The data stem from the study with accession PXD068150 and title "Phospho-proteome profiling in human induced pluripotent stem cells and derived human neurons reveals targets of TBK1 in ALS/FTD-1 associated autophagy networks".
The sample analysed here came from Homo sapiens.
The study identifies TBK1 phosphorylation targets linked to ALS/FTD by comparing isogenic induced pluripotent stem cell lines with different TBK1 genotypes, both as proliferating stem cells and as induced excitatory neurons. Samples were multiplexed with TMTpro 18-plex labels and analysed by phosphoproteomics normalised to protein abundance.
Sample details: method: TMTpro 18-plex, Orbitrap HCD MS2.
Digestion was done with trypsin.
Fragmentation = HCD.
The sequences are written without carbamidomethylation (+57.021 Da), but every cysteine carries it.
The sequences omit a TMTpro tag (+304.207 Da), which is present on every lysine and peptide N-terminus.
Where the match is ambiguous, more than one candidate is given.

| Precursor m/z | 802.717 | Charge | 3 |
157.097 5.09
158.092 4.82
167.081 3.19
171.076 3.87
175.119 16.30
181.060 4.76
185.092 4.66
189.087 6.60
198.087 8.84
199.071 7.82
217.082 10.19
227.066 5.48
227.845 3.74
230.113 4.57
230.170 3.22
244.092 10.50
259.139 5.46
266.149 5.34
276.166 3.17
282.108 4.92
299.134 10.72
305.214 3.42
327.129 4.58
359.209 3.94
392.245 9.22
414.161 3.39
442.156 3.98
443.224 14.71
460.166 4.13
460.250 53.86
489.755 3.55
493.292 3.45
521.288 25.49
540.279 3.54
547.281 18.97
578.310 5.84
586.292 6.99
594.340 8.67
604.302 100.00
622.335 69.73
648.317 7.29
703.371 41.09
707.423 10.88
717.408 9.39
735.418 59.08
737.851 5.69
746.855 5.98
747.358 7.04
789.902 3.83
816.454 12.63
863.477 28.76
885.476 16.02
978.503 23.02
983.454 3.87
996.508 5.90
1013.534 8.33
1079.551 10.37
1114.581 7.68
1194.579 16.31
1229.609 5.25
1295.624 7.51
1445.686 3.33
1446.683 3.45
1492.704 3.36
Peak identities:
  157.097 int(VG)
  158.092 y1-NH3
  167.081 int(SP-H2O)
  171.076 int(ST-H2O)
  175.119 y1
  185.092 int(SP)
  189.087 int(ST)
  199.071 int(DT-H2O)
  217.082 int(DT)
  230.113 int(TQ)
  244.092 int(QD)
  259.139 y2-NH3
  276.166 y2
  305.214 intact tag
  392.245 b1
  443.224 y4-NH3
  460.166 int(QDTD)
  460.250 y4
  493.292 a2
  521.288 b2
  547.281 y5
  586.292 y6-H2O
  594.340 a3
  604.302 y6
  622.335 b3
  703.371 y7
  707.423 a4
  717.408 b4-H2O
  735.418 b4
  816.454 y8
  863.477 b5
  885.476 y9-H3PO4
  978.503 b6
  983.454 y9
  1013.534 y10-H3PO4
  1079.551 b7
  1114.581 y11-H3PO4
  1194.579 b8
  1229.609 y12-H3PO4
  1295.624 b9
  1445.686 y14-H3PO4
  1446.683 y14-H3PO4 isotope
  1492.704 b11-H3PO4
Suggested sequence: SETIQDTDTQS(+79.97)LVGSPSTR, 0.99
Formula: C89[13C]7H162N25[15N]2O42P; Bond coverage: 17 of 18; Order not fixed by the main ion series: P16-S17